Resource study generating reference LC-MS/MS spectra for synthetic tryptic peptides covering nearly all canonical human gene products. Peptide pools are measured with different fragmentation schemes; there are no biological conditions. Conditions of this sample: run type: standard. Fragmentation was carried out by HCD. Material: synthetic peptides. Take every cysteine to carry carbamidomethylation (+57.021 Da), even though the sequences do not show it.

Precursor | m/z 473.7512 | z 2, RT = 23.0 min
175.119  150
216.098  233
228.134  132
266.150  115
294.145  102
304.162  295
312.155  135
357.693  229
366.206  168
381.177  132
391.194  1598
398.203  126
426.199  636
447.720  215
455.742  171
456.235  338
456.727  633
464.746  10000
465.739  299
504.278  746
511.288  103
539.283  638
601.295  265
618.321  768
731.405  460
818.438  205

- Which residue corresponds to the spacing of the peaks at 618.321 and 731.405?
  They sit 113.084 apart, and that matches leucine or isoleucine (L/I) (residue mass 113.084).

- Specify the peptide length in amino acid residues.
  Number of residues: 8.

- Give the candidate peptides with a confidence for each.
  QSLNLSER
Confidence: almost certain

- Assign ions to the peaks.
  175.119 → y1
304.162 → y2
391.194 → y3
504.278 → y4
618.321 → y5
731.405 → y6
366.206 → y6^2
818.438 → y7
216.098 → b2
601.295 → y5-17
357.693 → y6-17^2
312.155 → b3-17
426.199 → b4-17
539.283 → b5-17
464.746 → prec-18^2
228.134 → int LN